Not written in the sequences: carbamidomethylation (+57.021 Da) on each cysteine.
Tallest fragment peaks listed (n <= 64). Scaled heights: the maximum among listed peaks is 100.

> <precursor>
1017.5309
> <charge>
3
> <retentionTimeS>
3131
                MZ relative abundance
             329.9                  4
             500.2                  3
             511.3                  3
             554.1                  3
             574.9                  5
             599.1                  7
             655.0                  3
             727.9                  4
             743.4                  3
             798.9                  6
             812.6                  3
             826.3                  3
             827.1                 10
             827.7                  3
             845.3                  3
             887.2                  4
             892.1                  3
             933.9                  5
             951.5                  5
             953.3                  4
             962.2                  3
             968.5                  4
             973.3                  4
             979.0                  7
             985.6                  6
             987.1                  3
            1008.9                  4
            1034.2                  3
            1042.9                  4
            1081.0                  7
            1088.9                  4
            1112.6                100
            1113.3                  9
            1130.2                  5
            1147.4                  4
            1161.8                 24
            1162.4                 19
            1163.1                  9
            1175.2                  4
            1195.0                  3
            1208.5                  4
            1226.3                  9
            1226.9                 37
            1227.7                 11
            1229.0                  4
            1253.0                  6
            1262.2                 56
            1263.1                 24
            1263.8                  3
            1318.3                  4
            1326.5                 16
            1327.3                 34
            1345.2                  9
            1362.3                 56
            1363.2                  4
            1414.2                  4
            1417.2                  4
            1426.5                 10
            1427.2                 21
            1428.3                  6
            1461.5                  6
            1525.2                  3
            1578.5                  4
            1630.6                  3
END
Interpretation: VVEAEAEVPLALAEALRNGNLGVM[Oxidation]DYYK (90%)
Modified residues: oxidation on M24
Theoretical neutral mass: 3049.5430 Da
Mass error: +9.1 ppm
Intensity explained: 50%
Backbone bonds with an ion: 7 of 27
From protein: Flotillin-like protein FloA (floA, A0A2T5IAC3)
Measured neutral mass: 3049.571 Da
Stretches of unproven order: P9-K28
Matched peaks:
m/z 1112.6: y20(2+)
m/z 1161.8: y21(2+)
m/z 1226.9: y22(2+)
m/z 1262.2: y23(2+)
m/z 1326.5: y24(2+)
m/z 1362.3: y25(2+)
m/z 1427.2: y26(2+)
m/z 599.1: b6
m/z 827.1: b8

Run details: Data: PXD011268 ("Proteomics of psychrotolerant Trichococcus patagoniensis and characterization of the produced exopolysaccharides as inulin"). Sample organism: Trichococcus patagoniensis. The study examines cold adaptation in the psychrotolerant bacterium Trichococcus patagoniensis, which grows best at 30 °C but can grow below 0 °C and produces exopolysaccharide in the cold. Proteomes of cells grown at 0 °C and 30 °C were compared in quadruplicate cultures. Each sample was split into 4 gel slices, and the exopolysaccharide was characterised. Conditions of this sample: strain: DSM 18806T; material: cells; treatment: growth at 0 °C; extract: French press lysate, in-gel tryptic digest; fraction: gel slice c. Protease for the digest: trypsin. The peptide ions were fragmented by CID; the mass spectrometer was LTQ Orbitrap. Fragments were measured at unit resolution, so match them within 0.5 m/z.